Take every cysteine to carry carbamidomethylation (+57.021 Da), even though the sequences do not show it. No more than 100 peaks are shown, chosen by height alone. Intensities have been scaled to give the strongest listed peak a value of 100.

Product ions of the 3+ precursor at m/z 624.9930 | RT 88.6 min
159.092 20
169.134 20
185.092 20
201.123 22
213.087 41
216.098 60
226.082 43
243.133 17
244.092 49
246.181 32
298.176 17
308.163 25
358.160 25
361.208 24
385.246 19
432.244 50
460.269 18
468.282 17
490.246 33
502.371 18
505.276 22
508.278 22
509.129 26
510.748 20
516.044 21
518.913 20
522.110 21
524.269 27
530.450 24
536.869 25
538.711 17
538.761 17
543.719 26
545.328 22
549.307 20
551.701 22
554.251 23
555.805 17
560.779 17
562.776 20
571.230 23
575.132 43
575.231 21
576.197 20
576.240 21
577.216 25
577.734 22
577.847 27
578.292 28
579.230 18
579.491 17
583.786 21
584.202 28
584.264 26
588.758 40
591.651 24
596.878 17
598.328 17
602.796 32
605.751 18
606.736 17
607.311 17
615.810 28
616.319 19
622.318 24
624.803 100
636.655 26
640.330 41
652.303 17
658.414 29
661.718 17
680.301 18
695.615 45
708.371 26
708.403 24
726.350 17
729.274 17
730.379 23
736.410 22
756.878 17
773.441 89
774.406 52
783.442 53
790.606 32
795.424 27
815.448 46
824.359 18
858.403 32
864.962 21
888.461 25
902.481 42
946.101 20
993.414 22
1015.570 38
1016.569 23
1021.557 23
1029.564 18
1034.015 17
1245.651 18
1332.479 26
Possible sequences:
1) NEPVTVAM(ox)LEDLIADVK - firm, 99%
Modifications: oxidation on M8
Formula: C81H137N19O29S
Matched intensity: 29%
Bonds covered: 10 of 16
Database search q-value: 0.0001
Organism: Toxoplasma gondii
Order taken from the database: N1-E2, P3-V6, A7-M8, V16-K17
Assignments:
246.181,y2
361.208,y3
432.244,y4
545.328,y5
658.414,y6
773.441,y7
902.481,y8
1015.570,y9
815.448,y15(2+)
244.092,b2
640.330,b6
858.403,b8
708.371,y13-H2O(2+)
783.442,y15-CH4SO(2+)
226.082,b2-H2O
622.318,b6-H2O
216.098,a2
298.176,internal PVT
358.160,internal LED
468.282,internal PVTVA
1016.569,y9+i

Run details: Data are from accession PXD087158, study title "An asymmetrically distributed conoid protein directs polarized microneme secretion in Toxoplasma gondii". The sample is from Toxoplasma gondii ME49. Proximity-labelling proteomics in Toxoplasma gondii to map protein neighbourhoods of the inner conoid. CF5-TurboID samples were compared with cytosolic TurboID controls, and N- and C-terminal ICAT TurboID fusions were compared with matching controls, with two to three biological replicates each. Recorded for this sample: extract: streptavidin enrichment of biotinylated proteins, in-gel tryptic digest. The peptides result from digestion with trypsin.